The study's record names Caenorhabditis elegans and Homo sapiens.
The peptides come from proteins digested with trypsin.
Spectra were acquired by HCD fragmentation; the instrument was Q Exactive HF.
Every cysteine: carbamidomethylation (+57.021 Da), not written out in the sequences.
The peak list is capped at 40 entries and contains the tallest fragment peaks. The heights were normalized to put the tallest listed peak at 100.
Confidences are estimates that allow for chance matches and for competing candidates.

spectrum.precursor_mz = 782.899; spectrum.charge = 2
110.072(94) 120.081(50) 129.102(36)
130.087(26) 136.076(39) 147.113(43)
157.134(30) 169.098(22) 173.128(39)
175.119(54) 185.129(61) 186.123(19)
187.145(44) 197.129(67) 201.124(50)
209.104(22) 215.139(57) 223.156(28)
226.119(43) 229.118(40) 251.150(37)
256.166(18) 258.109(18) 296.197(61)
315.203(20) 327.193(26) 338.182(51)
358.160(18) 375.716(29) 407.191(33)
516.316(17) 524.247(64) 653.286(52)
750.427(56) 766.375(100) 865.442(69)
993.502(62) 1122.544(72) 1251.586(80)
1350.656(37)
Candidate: LTVEEQVLEGEYR (confident)
Chemical formula: C68H109N17O25
Monoisotopic mass: 1563.7781 Da
Cleavages seen: 10 of 12
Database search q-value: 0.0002
Protein match: ABC transporter domain-containing protein (pmp-1, Q18597)
Taxon: Caenorhabditis elegans
Measured neutral mass: 1563.783 Da
Order not fixed by the main ion series: L1-T2, G10-E11
Ions assigned: immonium Y 136.076 | internal TV-CO 173.128 | y1 175.119 | a2 187.145 | b2-H2O 197.129 | internal TV 201.124 | b2 215.139 | internal VE 229.118 | internal EQ 258.109 | b3-H2O 296.197 | y2 338.182 | internal VEE 358.160 | y4 524.247 | y5 653.286 | y6 766.375 | y7 865.442 | y8 993.502 | y9 1122.544 | y10 1251.586 | y11 1350.656